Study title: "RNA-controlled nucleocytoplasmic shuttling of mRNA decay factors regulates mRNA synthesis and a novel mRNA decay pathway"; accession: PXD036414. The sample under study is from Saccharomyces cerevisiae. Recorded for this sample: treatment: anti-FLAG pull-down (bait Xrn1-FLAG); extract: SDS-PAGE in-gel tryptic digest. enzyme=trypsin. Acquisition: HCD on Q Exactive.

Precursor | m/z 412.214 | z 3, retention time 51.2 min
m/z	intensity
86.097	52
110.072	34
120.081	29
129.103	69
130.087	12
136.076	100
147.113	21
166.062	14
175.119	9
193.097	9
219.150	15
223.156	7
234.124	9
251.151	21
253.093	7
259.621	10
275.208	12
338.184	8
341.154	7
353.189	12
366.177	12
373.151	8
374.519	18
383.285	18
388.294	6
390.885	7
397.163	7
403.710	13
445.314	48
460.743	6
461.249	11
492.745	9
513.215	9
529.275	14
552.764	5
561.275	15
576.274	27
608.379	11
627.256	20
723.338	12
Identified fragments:
ion	m/z
imm(L/I)	86.097
imm(H)	110.072
y1-H2O	129.103
y1-NH3	130.087
imm(Y)	136.076
y1	147.113
b2	251.151
internal HD	253.093
y2	275.208
a3	338.184
b3	366.177
y9+++	374.519
y3	388.294
y4	445.314
y8-CH4SO++	460.743
y8++	492.745
b4	513.215
y9-CH4SO++	529.275
y9-NH3++	552.764
y9++	561.275
y5	608.379
b5	627.256
Sequence: IHDM[Oxidation]NYGLKK 99%
Elemental formula: C54H87N15O16S; Theoretical neutral mass: 1233.6176 Da; Share of listed intensity explained: 70%; Backbone bonds with an ion: 9 of 9; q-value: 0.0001; From protein: ATP-dependent RNA helicase MSS116, mitochondrial (MSS116, P15424); Residues: 203-212; Measured neutral mass: 1233.620 Da; Residues whose order the peaks leave open: none